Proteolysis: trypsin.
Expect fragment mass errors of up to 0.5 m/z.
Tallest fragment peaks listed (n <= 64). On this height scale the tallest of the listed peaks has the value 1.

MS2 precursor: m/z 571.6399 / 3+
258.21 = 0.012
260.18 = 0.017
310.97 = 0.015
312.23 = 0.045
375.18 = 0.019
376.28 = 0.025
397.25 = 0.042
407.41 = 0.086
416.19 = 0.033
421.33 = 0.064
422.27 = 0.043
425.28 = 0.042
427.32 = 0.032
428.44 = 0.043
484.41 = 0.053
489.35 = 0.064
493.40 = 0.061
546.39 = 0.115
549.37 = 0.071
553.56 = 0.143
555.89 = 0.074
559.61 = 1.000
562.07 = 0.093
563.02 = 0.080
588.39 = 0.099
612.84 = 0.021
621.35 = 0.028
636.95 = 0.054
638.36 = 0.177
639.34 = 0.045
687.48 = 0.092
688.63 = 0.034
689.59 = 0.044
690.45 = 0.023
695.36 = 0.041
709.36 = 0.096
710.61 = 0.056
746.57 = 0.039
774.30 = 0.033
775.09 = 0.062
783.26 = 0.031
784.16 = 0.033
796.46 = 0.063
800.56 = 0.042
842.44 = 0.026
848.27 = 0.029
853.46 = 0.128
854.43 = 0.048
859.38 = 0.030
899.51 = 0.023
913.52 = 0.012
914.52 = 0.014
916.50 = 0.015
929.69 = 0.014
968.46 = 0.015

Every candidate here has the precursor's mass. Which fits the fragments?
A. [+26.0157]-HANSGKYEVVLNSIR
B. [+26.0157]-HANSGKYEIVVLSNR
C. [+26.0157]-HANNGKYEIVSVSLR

B, i.e. [+26.0157]-HANSGKYEIVVLSNR. Matching the b and y ions to the spectrum gives 14 for A, 16 for B and 3 for C.

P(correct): 85%
Assigned peaks: 376.28 y3, 489.35 y4, 493.40 b5, 588.39 y5, 612.84 b11^2, 621.35 b6, 687.48 y6, 688.63 y6 iso1, 800.56 y7, 913.52 b8, 929.69 y8